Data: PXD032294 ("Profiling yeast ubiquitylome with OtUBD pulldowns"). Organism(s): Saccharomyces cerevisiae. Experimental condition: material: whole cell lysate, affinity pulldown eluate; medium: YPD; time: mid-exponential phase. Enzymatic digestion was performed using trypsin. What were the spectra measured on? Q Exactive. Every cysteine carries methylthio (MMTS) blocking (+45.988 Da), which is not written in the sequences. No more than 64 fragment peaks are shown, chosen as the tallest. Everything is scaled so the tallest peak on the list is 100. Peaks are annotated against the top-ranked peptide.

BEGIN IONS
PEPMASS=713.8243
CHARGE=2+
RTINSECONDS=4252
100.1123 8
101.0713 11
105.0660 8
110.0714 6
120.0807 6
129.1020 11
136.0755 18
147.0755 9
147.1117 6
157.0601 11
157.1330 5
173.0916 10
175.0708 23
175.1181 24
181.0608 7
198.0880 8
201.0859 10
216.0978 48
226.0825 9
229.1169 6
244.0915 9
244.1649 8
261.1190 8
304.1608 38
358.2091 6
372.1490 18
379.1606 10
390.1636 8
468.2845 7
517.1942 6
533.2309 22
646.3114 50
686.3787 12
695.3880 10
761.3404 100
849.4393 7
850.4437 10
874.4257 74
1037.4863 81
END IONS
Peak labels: 175.1181: y1 +R | 304.1608: y2 +E | 533.2309: y4 +ND | 646.3114: y5 +L | 761.3404: y6 +D | 874.4257: y7 +I | 1037.4863: y8 +Y | 175.0708: b2 +SS | 390.1636: b4 +SQ | 157.0601: b2-H2O | 244.0915: b3-H2O | 372.1490: b4-H2O | 147.0755: a2 | 198.0880: int SQ-H2O | 216.0978: int SQ | 229.1169: int ID | 379.1606: int SQY | 101.0713: imm. Q | 136.0755: imm. Y
Best candidate: SSSQYIDLNDER 99%
Elemental formula: C58H91N17O25; Monoisotopic mass: 1425.6372 Da; Intensity explained: 78%; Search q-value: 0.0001; Neutral mass: 1425.634 Da